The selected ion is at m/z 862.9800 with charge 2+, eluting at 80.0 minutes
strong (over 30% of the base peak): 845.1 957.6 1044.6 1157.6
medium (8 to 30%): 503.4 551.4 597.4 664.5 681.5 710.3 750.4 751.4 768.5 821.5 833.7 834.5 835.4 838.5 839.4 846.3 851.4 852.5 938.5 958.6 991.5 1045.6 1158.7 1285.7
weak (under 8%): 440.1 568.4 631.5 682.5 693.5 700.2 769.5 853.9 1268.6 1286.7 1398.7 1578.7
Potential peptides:
  LNVLQLSTPQQNELK | 0.99
Modified residues: none
Molecular formula: C75H129N21O25
Calculated mass: 1723.9468 Da
Precursor mass error: -0.8 ppm
Intensity explained: 60%
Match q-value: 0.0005
What each peak is: y4 (503.4), b5-NH3 (551.4), b5 (568.4), y5 (631.5), b6-NH3 (664.5), b6 (681.5), b6 M+1 (682.5), y12 2+ (700.2), b7-H2O (750.4), b7 (768.5), b7 M+1 (769.5), y7-H2O (838.5), y7-NH3 (839.4), y8 (957.6), y8 M+1 (958.6), y9 (1044.6), y9 M+1 (1045.6), y10 (1157.6), y10 M+1 (1158.7), y11-NH3 (1268.6), y11 (1285.7), y11 M+1 (1286.7), y12 (1398.7)

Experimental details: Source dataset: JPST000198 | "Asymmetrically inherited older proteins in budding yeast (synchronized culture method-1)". The sample was prepared from Saccharomyces cerevisiae. Conditions of this sample: material: mother cells; treatment: alpha-factor synchronization; time: one cell cycle after G1 release; fraction: fraction 11. Protease for the digest: trypsin. Measurements were performed with LTQ Orbitrap as the instrument. Low-resolution MS/MS; allow 0.5 m/z on fragment masses.